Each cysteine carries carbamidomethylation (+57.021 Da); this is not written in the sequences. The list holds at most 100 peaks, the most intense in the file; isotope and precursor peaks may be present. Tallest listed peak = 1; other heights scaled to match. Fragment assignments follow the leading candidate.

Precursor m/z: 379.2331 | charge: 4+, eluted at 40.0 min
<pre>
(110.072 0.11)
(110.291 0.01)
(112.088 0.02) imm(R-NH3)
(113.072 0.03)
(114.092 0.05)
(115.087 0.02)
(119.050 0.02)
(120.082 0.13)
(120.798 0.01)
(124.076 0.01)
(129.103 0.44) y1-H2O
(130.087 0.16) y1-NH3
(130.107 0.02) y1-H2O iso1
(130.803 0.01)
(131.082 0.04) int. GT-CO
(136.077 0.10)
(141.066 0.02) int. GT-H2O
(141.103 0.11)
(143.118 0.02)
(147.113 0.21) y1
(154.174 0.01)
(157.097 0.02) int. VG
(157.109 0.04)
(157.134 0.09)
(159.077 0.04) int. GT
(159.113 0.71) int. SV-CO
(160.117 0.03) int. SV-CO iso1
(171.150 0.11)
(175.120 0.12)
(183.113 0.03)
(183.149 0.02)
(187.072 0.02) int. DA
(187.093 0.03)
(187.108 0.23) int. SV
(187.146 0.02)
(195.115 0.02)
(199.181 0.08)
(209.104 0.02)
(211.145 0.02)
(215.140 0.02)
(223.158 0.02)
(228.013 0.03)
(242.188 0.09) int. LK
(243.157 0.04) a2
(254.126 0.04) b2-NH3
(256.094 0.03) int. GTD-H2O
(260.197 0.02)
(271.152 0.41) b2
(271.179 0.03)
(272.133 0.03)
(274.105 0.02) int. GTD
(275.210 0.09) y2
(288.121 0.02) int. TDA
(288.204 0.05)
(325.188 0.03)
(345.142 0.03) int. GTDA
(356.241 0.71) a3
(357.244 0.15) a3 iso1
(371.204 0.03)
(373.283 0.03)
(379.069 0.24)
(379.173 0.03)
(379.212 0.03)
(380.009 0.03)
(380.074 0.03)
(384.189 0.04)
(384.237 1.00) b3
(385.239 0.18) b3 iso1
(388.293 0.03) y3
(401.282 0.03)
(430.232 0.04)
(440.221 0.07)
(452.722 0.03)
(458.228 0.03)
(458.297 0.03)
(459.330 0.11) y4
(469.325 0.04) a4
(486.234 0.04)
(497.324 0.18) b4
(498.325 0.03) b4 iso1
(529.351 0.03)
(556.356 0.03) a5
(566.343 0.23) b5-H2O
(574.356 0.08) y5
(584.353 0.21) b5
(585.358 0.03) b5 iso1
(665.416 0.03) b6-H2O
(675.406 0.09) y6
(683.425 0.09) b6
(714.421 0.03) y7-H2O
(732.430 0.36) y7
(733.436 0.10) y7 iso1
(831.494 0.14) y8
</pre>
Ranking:
1. RNILSVVGTDALKK (0.99)
Molecular formula: C66H120N20O20
Monoisotopic mass: 1512.8988 Da
Precursor mass error: +3.0 ppm
Explained intensity: 75%
Backbone bonds with an ion: 12 of 13
Organism: Homo sapiens
Measured neutral mass: 1512.903 Da
Residues whose order the peaks leave open: R1-N2

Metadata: The biological material was derived from Homo sapiens. Precursor fragmentation: HCD.